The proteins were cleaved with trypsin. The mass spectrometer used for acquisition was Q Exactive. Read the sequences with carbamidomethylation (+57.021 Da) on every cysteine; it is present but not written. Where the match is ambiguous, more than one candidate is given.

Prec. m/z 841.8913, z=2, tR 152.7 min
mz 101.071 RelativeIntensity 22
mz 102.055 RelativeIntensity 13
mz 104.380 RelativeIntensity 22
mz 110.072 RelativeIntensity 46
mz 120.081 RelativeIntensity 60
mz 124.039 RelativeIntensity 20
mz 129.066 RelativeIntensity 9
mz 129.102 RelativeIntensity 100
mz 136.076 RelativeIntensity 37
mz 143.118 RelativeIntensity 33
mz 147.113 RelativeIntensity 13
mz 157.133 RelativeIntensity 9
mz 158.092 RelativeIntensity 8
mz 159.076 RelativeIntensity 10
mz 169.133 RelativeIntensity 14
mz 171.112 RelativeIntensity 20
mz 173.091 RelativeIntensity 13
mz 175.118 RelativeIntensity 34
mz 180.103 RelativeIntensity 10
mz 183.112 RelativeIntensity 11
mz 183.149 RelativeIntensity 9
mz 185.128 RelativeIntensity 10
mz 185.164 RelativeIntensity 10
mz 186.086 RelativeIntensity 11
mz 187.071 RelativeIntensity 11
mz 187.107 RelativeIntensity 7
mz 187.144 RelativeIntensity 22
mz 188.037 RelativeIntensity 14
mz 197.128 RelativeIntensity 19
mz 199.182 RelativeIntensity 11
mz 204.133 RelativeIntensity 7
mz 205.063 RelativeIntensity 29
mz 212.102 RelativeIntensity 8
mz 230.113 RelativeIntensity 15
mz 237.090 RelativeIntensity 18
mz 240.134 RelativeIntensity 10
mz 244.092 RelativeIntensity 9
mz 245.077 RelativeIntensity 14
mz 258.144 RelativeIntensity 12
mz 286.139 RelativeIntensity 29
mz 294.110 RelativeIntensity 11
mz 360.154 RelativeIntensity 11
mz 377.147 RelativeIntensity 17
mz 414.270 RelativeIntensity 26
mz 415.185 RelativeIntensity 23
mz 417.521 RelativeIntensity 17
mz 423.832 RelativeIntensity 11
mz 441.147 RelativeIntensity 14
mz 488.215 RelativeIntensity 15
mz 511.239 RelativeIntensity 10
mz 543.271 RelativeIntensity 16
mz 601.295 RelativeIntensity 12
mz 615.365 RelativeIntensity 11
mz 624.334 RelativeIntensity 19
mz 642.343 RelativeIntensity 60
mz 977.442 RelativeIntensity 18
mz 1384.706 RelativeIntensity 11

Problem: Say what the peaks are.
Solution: Imm-Q 101.071; Imm-E 102.055; Imm-F 120.081; a(2) 143.118; b(2) 171.112; y(2)-CH4SO 173.091; y(3)-CH4SO 230.113; y(2) 237.090; a(3) 258.144; b(3) 286.139; y(3) 294.110; internal PFD 360.154; y(4)-CH4SO 377.147; b(4) 415.185; y(4) 441.147; internal PFDQ 488.215; b(5) 543.271; internal PFDQL 601.295; b(6)-H2O 624.334; b(6) 642.343; y(9)-CH4SO 977.442

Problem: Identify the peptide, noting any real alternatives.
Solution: VADEKVPFDQLM(ox)GM(ox)A (confidence 99%)

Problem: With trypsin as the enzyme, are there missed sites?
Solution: Cleavage did not occur after K5; the total is 1.